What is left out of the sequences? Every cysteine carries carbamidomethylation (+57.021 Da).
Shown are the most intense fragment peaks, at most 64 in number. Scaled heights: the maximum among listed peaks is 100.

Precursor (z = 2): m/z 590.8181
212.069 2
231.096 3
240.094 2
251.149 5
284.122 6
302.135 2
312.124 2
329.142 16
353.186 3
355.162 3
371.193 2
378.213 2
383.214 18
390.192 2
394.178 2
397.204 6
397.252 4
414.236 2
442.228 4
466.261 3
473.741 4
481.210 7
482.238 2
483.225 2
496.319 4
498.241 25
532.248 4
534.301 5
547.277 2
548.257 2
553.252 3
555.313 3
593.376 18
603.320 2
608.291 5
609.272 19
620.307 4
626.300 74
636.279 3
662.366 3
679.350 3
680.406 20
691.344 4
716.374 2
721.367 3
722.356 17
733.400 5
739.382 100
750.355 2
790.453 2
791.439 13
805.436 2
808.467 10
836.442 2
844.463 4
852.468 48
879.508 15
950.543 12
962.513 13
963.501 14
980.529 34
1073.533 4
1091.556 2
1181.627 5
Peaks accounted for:
| m/z | ion |
|---|---|
| 397.252 | y3 +HLK |
| 496.319 | y4 +V |
| 593.376 | y5 +P |
| 680.406 | y6 +S |
| 808.467 | y7 +Q |
| 879.508 | y8 +A |
| 950.543 | y9 +A |
| 231.096 | b2 +ET |
| 302.135 | b3 +A |
| 790.453 | y7-H2O |
| 791.439 | y7-NH3 |
| 284.122 | b3-H2O |
| 355.162 | b4-H2O |
| 483.225 | b5-H2O |
Proposed peptides:
#1 ETAAQSPVHLK (almost certain, 99%)
Mods: none | Error: -2.7 ppm | Intensity explained: 18% | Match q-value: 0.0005 | Protein's organism: Mus musculus | Measured neutral mass: 1179.622 Da

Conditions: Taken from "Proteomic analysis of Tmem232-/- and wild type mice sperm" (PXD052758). The sample was taken from Mus musculus. Experimental condition: material: sperm from caudal epididymis; time: 8 weeks old; multiplexed genotypes: Tmem232 knockout and wild type. Proteins were digested with trypsin. Measurements were performed with timsTOF Pro as the instrument. Processing: isotope clusters collapsed and converted to charge 1; other peaks left as measured.